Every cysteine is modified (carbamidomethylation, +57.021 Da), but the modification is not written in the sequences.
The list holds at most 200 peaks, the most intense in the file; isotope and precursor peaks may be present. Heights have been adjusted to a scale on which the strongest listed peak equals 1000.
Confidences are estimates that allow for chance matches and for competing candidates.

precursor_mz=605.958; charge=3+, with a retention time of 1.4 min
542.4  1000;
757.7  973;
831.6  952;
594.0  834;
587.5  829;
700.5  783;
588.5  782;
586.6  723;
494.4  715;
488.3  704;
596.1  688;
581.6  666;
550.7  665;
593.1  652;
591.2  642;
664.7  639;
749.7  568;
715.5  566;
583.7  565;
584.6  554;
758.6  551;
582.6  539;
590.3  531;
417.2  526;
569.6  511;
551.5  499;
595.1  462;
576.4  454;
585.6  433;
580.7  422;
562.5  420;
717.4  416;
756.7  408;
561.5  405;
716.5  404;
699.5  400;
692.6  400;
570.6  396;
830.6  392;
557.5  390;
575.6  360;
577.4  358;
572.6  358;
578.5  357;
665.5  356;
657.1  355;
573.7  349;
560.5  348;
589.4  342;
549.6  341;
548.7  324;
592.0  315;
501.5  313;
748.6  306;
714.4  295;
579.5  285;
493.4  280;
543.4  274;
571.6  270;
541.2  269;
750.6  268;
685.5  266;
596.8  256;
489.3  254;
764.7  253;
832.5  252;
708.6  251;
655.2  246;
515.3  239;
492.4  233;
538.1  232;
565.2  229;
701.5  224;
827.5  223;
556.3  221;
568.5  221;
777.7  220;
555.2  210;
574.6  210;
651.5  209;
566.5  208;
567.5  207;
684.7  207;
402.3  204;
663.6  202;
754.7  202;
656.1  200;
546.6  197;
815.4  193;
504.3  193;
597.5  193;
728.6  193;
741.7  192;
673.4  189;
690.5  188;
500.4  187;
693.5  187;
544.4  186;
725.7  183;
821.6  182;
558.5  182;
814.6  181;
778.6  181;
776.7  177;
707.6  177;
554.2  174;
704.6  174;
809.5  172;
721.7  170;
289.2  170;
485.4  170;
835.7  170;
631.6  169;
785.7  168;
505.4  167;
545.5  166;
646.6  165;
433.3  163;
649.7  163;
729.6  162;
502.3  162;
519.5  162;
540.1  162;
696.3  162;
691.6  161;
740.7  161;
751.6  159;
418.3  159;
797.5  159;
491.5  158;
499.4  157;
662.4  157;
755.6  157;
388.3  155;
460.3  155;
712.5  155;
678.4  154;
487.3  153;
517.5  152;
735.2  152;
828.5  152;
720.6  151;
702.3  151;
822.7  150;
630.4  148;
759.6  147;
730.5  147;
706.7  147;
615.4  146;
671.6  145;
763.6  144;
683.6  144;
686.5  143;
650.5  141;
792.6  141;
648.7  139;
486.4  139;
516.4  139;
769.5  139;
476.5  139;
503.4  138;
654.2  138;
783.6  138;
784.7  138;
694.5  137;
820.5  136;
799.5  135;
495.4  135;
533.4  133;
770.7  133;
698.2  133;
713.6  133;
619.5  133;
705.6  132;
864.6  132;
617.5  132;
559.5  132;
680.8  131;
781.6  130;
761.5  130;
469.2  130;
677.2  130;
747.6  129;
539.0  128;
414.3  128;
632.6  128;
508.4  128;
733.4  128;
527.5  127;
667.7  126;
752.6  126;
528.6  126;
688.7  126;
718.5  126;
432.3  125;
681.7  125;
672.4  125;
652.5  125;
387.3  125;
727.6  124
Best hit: [+26.0157]-AGFDAIDVHM[+15.9949]SDLLGGR - 80%; or [+26.0157]-AGFDAIDVH[+15.9949]MSDLLGGR - 10%
The doubt is over which residue is modified.
Observed mass: 1814.852 Da
Explained peaks for the leading candidate: y15²⁺ 831.6; b11²⁺ 594.0; y13²⁺ 700.5; b5 488.3; y10²⁺ or b10²⁺ 550.7; y12²⁺ 664.7; b4 417.2; y7 717.4; y9²⁺ 501.5; b5+i 489.3; y5 515.3; y4 402.3; b8 815.4; y3 289.2; b4+i 418.3; y6 630.4; y7+i 718.5

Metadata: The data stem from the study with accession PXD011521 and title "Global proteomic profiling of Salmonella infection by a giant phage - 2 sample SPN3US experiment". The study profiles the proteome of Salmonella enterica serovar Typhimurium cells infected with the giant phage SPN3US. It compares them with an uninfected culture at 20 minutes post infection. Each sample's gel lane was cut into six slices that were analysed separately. The protease here was trypsin. MS used: LTQ Orbitrap Velos. Fragments were measured at unit resolution, so match them within 0.5 m/z.